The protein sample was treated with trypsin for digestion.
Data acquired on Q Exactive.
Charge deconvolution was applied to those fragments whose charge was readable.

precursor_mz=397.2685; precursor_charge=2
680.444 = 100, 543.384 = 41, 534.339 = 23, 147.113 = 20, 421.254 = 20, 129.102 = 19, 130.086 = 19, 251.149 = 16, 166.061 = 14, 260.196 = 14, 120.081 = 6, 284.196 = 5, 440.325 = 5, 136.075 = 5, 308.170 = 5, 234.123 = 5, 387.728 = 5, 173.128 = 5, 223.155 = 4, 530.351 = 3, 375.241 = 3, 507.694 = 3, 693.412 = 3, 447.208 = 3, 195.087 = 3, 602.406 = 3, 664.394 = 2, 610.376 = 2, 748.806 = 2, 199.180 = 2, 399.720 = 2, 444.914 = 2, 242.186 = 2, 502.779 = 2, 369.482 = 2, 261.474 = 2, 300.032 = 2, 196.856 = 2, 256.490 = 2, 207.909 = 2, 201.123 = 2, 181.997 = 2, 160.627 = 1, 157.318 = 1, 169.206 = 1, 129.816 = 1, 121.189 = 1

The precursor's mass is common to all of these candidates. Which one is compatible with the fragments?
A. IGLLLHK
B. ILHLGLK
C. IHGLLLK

It is C, IHGLLLK. Per candidate, the matched b and y ions number 3 for A, 4 for B and 8 for C.

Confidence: high, 98%
Identified fragments: 147.11 is y1, 260.20 is y2, 543.38 is y5, 680.44 is y6, 251.15 is b2, 308.17 is b3, 421.25 is b4, 534.34 is b5, 129.10 is y1-H2O, 130.09 is y1-NH3, 242.19 is y2-H2O, 223.16 is a2, 195.09 is internal-HG, 284.20 is internal-GLL